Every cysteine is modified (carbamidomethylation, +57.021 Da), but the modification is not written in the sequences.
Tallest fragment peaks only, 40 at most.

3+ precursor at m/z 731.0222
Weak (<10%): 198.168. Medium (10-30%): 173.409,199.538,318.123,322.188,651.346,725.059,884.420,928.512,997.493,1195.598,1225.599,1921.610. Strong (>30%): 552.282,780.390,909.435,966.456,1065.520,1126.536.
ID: GIGNEGAGEVIEVGEEVTEFR
Confidence in the match: fairly high
Mods: none
Theoretical neutral mass: 2190.0441 Da
Error: +0.3 ppm
Bonds covered: 9 of 20
Protein match: Quinone oxidoreductase 1 (qorA, A0A0D8FQQ3)
Residues: 58-78
Organism: Ferrimicrobium acidiphilum
Observed mass: 2190.045 Da
Termini: one end was not made by the enzyme
Labelled peaks: 322.188 [y2]; 552.282 [y4]; 651.346 [y5]; 780.390 [y6]; 884.420 [b10]; 909.435 [y7]; 966.456 [y8]; 997.493 [b11]; 1065.520 [y9]; 1126.536 [b12]; 1225.599 [b13]

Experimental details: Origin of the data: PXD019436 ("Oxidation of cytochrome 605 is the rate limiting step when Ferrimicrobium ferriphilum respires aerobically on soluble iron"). Organism: Ferrimicrobium acidiphilum DSM 19497. Recorded for this sample: strain: DSM 19497; material: cells. The proteins had been digested by trypsin. Measured on Orbitrap Fusion (HCD).